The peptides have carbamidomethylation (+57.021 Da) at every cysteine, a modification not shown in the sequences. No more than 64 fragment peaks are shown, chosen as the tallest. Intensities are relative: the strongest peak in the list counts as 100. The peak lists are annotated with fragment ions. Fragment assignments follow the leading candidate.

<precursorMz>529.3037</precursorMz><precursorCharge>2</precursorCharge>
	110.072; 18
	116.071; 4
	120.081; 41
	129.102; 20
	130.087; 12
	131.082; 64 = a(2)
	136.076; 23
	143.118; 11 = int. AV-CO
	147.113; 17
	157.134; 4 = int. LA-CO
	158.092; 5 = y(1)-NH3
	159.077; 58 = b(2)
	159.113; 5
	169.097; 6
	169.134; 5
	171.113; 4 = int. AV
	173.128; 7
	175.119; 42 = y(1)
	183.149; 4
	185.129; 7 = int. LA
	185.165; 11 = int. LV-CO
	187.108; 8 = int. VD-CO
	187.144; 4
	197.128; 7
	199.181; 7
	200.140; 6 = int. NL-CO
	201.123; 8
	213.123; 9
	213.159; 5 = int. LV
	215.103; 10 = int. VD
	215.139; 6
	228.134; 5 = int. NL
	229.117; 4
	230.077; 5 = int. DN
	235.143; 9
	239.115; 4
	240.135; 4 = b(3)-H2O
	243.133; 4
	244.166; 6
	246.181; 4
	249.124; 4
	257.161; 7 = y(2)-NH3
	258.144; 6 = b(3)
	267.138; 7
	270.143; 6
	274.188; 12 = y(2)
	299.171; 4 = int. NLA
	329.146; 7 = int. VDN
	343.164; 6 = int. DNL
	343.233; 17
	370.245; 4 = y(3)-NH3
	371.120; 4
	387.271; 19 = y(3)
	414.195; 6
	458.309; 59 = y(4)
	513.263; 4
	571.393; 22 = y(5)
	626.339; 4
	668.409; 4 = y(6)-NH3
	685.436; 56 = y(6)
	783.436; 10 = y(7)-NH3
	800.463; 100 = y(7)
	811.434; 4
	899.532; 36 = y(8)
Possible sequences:
  SAVDNLALVR | 99%
Elemental formula: C45H80N14O15 | Monoisotopic mass: 1056.5928 Da | Bond coverage: 8 of 9 | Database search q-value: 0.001 | Measured neutral mass: 1056.593 Da

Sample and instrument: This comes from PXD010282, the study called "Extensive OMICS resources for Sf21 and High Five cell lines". Species listed for the study: Spodoptera frugiperda and Trichoplusia ni. Proteins were digested with trypsin. The software merged each recognised isotope cluster into one peak at charge 1.